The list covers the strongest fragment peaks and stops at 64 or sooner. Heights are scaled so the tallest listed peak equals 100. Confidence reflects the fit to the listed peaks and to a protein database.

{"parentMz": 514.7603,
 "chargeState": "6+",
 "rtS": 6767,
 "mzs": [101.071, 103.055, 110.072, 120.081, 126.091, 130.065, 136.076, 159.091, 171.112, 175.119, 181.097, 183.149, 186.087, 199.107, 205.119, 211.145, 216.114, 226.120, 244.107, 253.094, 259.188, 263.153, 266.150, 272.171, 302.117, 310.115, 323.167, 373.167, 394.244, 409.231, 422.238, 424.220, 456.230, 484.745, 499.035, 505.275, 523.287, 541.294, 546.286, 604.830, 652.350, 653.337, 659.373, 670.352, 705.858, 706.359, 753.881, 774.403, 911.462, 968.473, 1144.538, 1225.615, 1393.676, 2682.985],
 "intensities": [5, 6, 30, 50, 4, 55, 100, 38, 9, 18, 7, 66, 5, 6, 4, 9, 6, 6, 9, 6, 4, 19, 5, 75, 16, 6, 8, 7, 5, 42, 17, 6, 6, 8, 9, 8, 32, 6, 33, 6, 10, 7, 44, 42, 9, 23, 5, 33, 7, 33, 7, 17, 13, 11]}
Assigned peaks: 101.07 -> imm Q, 110.07 -> imm H, 120.08 -> imm F, 136.08 -> imm Y, 159.09 -> imm W, 171.11 -> a2, 175.12 -> y1, 181.10 -> b2-H2O, 183.15 -> internal-PI-CO, 186.09 -> internal-QG, 199.11 -> b2, 205.12 -> y3(2+), 211.15 -> internal-PI, 216.11 -> internal-GW-CO, 226.12 -> internal-PAG, 244.11 -> internal-GW, 253.09 -> internal-HD, 266.15 -> internal-PPA, 272.17 -> y2, 310.12 -> internal-GHD, 409.23 -> y3, 422.24 -> internal-PPAGV, 424.22 -> b5, 456.23 -> y7(2+), 484.75 -> y8(2+), 505.28 -> b6-H2O, 523.29 -> b6, 541.29 -> y9(2+), 546.29 -> y4, 652.35 -> b7-H2O, 659.37 -> y5, 670.35 -> b7, 705.86 -> y13(2+), 753.88 -> y14-NH3(2+), 774.40 -> y6, 911.46 -> y7, 968.47 -> y8, 1225.62 -> y11, 1393.68 -> y13-NH3
Peptide: TPPAGVFYQGWSATPIANGSLGHDIHHPR (confidence 0.99)
Modifications: none | Elemental formula: C140H203N41O39 | Monoisotopic mass: 3082.5162 Da | Intensity explained: 82% | Bond coverage: 15 of 28 | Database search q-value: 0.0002

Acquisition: Digestion of the proteins employed trypsin. Acquisition instrument: Q Exactive HF.